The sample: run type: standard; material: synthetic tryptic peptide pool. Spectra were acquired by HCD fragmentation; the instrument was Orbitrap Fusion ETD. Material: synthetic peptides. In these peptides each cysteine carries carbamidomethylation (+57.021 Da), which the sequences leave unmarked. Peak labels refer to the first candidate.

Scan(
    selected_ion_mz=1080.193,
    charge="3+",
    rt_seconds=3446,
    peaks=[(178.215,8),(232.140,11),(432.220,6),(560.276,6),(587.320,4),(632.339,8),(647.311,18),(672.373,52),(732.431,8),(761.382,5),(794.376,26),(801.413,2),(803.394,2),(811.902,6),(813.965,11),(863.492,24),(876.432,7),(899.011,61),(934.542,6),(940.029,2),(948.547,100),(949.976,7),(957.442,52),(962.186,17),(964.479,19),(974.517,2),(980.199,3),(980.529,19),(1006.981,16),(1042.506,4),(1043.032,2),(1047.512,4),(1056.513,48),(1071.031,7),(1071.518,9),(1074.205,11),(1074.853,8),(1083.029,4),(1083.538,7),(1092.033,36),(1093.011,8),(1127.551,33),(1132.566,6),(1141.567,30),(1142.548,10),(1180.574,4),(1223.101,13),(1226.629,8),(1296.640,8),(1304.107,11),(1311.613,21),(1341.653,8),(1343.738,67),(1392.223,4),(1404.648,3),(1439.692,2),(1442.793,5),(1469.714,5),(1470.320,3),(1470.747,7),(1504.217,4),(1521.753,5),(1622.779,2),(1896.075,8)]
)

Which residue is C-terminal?
Arginine [R].

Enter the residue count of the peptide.
Its length is 29 residues.

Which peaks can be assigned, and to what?
232.14	y2
432.22	y4
560.28	y5
647.31	y6
794.38	y7
957.44	y8
1056.51	y9
1127.55	y10
1226.63	y11
1341.65	y12
1469.71	y13
964.48	y17 2+
1304.11	y23 2+
632.34	b6
1180.57	b11
1311.61	b12
1521.75	b14
761.38	b14 2+
1622.78	b15
811.90	b15 2+
1006.98	b18 2+
1092.03	b20 2+
1141.57	b21 2+
1223.10	b22 2+
1296.64	b23 2+
1439.69	b26 2+
1504.22	b27 2+
803.39	b15-NH3 2+
876.43	b16-H2O 2+
1047.51	b19-H2O 2+
1083.03	b20-H2O 2+
1132.57	b21-H2O 2+
587.32	PLTFQ internal
1083.54	b20-H2O 2+ M+1

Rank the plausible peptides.
AATFQLPGHQEMPLTFQDVAVYFSQAEGR, 0.99

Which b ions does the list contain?
b6, b11, b12, b14, b15, b18, b20, b21, b22, b23, b26 and b27.